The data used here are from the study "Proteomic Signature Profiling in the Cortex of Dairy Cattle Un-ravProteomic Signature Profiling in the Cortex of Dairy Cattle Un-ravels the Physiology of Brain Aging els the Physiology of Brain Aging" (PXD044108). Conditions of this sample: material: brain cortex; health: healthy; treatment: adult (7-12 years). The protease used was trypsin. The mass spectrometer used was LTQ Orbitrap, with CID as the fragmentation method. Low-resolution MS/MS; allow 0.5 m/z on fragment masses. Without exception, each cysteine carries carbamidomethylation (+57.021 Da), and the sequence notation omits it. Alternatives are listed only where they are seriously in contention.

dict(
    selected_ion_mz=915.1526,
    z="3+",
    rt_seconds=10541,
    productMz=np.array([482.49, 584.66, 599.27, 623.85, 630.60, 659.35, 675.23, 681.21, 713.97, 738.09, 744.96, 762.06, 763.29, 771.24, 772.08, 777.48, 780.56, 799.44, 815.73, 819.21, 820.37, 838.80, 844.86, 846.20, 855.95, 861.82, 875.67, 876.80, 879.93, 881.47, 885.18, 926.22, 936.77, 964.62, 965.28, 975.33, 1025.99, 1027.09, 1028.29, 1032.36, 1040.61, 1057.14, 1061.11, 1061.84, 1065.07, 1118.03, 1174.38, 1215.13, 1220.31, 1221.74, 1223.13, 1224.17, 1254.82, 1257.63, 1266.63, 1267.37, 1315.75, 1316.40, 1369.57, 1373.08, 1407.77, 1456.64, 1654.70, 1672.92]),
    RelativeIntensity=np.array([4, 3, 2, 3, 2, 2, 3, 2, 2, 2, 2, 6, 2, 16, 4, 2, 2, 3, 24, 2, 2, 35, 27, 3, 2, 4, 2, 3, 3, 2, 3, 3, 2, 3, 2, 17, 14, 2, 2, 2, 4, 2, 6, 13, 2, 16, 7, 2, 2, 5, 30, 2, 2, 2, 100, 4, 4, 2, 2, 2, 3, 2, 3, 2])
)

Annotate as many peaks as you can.
1266.63 is y23(2+), 838.80 is y23-H2O(3+), 1223.13 is y22(2+), 844.86 is y23(3+), 815.73 is y22(3+), 975.33 is y17(2+), 1118.03 is y20(2+), 1025.99 is y18(2+), 1174.38 is y21(2+), 762.06 is y13(2+), 1061.11 is y19(2+), 1221.74 is b12, 1315.75 is y24(2+), 1040.61 is y9, 799.44 is y6, 1407.77 is y12

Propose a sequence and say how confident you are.
LVSPLLATVTILDDDHAGIFSFQDR
Conf.: high, 99%

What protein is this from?
Sodium/calcium exchanger 1 (SLC8A2, E1B7D0), residues 507 to 531.

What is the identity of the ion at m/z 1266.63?
m/z 1266.63 = y23(2+); the last 23 residues (SPLLATVTILDDDHAGIFSFQDR), charge 2+.